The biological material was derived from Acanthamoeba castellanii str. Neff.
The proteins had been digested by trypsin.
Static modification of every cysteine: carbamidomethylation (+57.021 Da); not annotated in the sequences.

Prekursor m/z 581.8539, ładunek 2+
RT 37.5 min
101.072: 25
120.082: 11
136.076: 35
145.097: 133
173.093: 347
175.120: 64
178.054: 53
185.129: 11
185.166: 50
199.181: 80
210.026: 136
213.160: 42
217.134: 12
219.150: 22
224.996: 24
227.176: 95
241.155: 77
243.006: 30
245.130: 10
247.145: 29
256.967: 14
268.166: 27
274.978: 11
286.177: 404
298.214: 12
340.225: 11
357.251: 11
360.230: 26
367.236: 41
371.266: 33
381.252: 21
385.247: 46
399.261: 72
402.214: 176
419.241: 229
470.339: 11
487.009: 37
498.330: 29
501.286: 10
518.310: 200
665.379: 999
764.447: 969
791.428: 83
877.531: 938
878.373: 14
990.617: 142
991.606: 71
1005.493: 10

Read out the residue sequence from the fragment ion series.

For the precursor at m/z 581.8539 in charge state 2+, the neutral mass is 1161.693 Da.

y series read C-terminus first; origin at water plus a proton (19.018):
y1 175.120: +156.102 = R
y3 419.241: +244.121 = tentatively F + P, or L/I + M, order unknown
y4 518.310: +99.069 = V
y5 665.379: +147.069 = F
y6 764.447: +99.068 = V
y7 877.531: +113.084 = L/I
y8 990.617: +113.086 = L/I
Difference between MH+ and the last y ion: 172.08 = tentatively A + T, order unknown

Series: b; read from: N-terminus; start: a proton (1.007):
b2 173.093: +172.086 = tentatively A + T, order unknown
b3 286.177: +113.084 = L/I
b4 399.261: +113.084 = L/I
b5 498.330: +99.069 = V

These singly charged ions give only part of the sequence: <172.086>LLVFV<244.121>R. Mass does not tell L from I, so L stands for either.

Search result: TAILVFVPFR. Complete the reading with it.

The gap of 172.086 is TA, calculated 172.085.
The gap of 244.121 is PF, calculated 244.121.
Whole peptide: calculated 1161.691 Da, measured 1161.693.

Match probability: 0.99
Matched peaks: 120.082 -> immonium F | 145.097 -> a2 | 173.093 -> b2 | 175.120 -> y1 | 185.129 -> internal AI | 185.166 -> internal LV-CO | 199.181 -> internal IL-CO | 213.160 -> internal LV | 217.134 -> internal PF-CO | 219.150 -> internal VF-CO | 227.176 -> internal IL | 245.130 -> internal PF | 247.145 -> internal VF | 268.166 -> b3-H2O | 286.177 -> b3 | 298.214 -> internal AIL | 360.230 -> internal LVF | 371.266 -> a4 | 381.252 -> b4-H2O | 399.261 -> b4 | 402.214 -> y3-NH3 | 419.241 -> y3 | 470.339 -> a5 | 498.330 -> b5 | 501.286 -> y4-NH3 | 518.310 -> y4 | 665.379 -> y5 | 764.447 -> y6 | 877.531 -> y7 | 990.617 -> y8